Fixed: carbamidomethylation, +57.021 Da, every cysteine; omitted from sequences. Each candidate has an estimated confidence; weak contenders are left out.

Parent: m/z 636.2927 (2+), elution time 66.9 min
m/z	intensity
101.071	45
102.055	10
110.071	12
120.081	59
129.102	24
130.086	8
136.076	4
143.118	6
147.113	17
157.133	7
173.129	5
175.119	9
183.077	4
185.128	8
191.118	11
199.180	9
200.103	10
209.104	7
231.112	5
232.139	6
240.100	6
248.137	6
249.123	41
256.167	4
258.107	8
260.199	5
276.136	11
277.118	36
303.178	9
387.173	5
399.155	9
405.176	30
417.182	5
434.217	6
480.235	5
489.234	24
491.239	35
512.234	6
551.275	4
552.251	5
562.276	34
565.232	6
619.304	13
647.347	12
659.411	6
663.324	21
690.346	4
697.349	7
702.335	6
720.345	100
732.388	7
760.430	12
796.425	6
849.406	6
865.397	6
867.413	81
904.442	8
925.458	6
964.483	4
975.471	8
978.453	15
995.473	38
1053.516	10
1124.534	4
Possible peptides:
* FEQFGTAGMAGR | confident, 99%
PTMs: none; Error: -4.4 ppm; Explained intensity: 69%; Bond coverage: 10 of 11; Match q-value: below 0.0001; Precursor neutral mass: 1270.571 Da
Ion assignments:
101.071	45	immonium Q
102.055	10	immonium E
110.071	12	?
120.081	59	immonium F
129.102	24	?
130.086	8	?
136.076	4	?
143.118	6	?
147.113	17	?
157.133	7	?
173.129	5	?
175.119	9	y1
183.077	4	?
185.128	8	?
191.118	11	?
199.180	9	?
200.103	10	?
209.104	7	?
231.112	5	?
232.139	6	y2
240.100	6	int. EQ-H2O
248.137	6	int. QF-CO
249.123	41	a2
256.167	4	?
258.107	8	int. EQ
260.199	5	?
276.136	11	int. QF
277.118	36	b2
303.178	9	y3
387.173	5	?
399.155	9	?
405.176	30	b3
417.182	5	?
434.217	6	y4
480.235	5	?
489.234	24	y10-H2O(2+)
491.239	35	y5
512.234	6	?
551.275	4	?
552.251	5	b4
562.276	34	y6
565.232	6	?
619.304	13	?
647.347	12	?
659.411	6	?
663.324	21	y7
690.346	4	?
697.349	7	?
702.335	6	y8-H2O
720.345	100	y8
732.388	7	?
760.430	12	?
796.425	6	?
849.406	6	y9-H2O
865.397	6	?
867.413	81	y9
904.442	8	?
925.458	6	?
964.483	4	?
975.471	8	?
978.453	15	y10-NH3
995.473	38	y10
1053.516	10	?
1124.534	4	?

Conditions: Proteolysis was carried out with trypsin. Fragmentation was carried out by HCD, with Orbitrap Exploris 480 as the instrument.